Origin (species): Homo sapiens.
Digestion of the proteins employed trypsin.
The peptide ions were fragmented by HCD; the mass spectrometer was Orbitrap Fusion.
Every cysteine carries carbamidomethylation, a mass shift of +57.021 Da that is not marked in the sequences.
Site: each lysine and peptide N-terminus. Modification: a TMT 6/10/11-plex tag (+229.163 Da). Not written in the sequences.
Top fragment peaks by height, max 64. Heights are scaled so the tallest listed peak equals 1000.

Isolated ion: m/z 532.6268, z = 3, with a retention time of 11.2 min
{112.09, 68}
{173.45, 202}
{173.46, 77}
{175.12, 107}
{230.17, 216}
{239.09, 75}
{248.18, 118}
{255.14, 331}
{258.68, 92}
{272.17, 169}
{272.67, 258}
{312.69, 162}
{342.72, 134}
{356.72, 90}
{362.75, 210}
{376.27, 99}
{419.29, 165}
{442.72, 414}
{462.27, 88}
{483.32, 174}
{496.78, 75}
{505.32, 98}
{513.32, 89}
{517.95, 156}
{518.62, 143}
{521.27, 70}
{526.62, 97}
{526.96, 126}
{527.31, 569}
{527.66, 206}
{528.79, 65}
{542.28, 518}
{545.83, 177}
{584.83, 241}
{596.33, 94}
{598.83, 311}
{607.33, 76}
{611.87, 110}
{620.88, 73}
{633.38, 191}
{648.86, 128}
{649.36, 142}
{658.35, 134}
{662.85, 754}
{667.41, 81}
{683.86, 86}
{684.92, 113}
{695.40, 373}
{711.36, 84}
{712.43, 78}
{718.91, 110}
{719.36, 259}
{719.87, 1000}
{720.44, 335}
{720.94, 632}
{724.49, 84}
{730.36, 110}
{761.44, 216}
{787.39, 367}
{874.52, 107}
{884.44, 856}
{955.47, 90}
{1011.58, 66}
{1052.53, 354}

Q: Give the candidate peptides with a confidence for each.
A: GTRPAPGGCIQPR, 99%

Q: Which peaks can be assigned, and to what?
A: 884.44 y8, 662.85 b11^2, 527.31 b3-NH3, 542.28 b9^2, 442.72 y8^2, 695.40 b5-NH3, 787.39 y7, 1052.53 y10, 255.14 y2-NH3, 598.83 b10^2, 272.67 b3^2, 230.17 cleaved tag, 272.17 y2, 312.69 b4-NH3^2, 526.96 precursor-H2O^3 isotope, 730.36 y6, 175.12 y1, 526.62 precursor-H2O^3, 955.47 y9, 356.72 b5^2, 513.32 y4, 462.27 b8^2, 712.43 b5, 112.09 imm. R-NH3
Looks chimeric with: KHLQQEK (3+), giving 376.27 y1, 505.32 y2, 633.38 y3, 724.49 b2, 761.44 y4, 874.52 y5, 1011.58 y6